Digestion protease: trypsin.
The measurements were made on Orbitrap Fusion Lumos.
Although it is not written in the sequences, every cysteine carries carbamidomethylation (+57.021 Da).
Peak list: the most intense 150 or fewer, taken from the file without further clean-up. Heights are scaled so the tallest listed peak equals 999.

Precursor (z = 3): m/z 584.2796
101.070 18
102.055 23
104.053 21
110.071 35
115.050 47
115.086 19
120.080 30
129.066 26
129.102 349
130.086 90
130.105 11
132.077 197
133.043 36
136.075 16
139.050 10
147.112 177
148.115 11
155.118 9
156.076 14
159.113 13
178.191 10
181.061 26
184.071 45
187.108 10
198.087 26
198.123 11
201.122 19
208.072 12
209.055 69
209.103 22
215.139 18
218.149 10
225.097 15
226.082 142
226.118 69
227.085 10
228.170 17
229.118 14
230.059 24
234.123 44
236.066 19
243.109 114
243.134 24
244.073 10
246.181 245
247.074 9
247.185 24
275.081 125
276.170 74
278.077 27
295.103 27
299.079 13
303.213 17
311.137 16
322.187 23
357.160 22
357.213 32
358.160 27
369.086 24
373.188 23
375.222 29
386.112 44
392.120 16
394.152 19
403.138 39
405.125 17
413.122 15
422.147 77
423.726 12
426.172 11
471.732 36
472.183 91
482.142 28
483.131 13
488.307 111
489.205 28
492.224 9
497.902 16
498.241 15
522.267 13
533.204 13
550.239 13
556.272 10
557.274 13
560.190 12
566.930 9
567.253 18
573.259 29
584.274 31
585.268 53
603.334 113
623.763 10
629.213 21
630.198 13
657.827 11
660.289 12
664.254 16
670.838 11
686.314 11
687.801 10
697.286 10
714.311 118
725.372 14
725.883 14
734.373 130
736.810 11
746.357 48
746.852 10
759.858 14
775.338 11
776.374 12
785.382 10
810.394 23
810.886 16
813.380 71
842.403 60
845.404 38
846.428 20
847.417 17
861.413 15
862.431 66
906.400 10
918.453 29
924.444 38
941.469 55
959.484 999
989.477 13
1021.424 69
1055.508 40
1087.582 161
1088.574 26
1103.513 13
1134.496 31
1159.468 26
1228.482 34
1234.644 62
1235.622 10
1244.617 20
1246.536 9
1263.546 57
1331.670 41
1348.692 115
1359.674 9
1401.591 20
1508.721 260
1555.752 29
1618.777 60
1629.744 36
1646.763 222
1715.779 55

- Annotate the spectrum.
  m/z 101.070: imm. Q
m/z 102.055: imm. E
m/z 104.053: imm. M
m/z 120.080: imm. F
m/z 129.102: y1-H2O
m/z 130.086: y1-NH3
m/z 130.105: y1-H2O M+1
m/z 133.043: imm. C(cam)
m/z 147.112: y1
m/z 148.115: y1 M+1
m/z 198.123: internal-PQ-CO
m/z 201.122: internal-DL-CO
m/z 215.139: internal-LE-CO
m/z 225.097: b2-H2O
m/z 226.082: b2-NH3
m/z 226.118: internal-PQ
m/z 227.085: b2-NH3 M+1
m/z 228.170: y2-H2O
m/z 229.118: internal-DL
m/z 243.109: b2
m/z 243.134: internal-LE
m/z 246.181: y2
m/z 247.074: internal-MD
m/z 247.185: y2 M+1
m/z 275.081: internal-CN
m/z 276.170: internal-FK
m/z 357.160: internal-PQM
m/z 357.213: y3-H2O
m/z 358.160: internal-DLE
m/z 375.222: y3
m/z 386.112: b3-NH3
m/z 403.138: b3
m/z 422.147: internal-CNF
m/z 471.732: y8-NH3++
m/z 472.183: internal-PQMD
m/z 488.307: y4
m/z 550.239: internal-CNFK
m/z 585.268: internal-PQMDL
m/z 603.334: y5
m/z 664.254: b5
m/z 714.311: internal-PQMDLE
m/z 734.373: y6
m/z 746.357: y12-NH3++
m/z 746.852: y12-NH3++ M+1
m/z 845.404: y7-NH3
m/z 862.431: y7
m/z 941.469: y8-H2O
m/z 959.484: y8
m/z 1087.582: y9
m/z 1234.644: y10
m/z 1331.670: y11-NH3
m/z 1348.692: y11
m/z 1508.721: y12
m/z 1618.777: y13-H2O

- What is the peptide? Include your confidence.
  NQCNFKPQMDLEVK (99%)